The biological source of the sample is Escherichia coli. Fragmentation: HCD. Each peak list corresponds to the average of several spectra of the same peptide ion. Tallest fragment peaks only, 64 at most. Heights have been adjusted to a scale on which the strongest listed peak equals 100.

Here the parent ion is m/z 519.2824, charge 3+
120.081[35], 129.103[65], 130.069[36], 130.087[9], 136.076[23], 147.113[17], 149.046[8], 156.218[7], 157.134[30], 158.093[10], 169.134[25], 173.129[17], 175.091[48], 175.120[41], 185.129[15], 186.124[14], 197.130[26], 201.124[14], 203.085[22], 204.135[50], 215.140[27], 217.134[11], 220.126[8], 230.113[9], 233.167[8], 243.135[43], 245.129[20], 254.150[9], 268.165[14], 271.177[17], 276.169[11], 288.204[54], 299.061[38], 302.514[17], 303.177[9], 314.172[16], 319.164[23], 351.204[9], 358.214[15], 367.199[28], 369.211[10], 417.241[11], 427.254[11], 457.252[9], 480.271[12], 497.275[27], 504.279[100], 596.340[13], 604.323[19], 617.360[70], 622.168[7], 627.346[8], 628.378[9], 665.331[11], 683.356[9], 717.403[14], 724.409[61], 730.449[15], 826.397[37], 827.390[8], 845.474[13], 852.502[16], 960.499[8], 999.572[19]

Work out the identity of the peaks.
y1 (175.120), y2 (288.204), y3 (417.241), y4 (504.279), y5 (617.360), y6 (730.449), y7 (845.474), y8 (960.499), b2 (197.130), b3 (268.165), b4 (369.211), b5 (497.275), b6 (596.340), b8 (826.397), y1-NH3 (158.093), y2-NH3 (271.177), b4-H2O (351.204), a2 (169.134), b8 M+1 (827.390)

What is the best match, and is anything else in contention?
PVATQVDDLLSEIR
Confidence: 0.99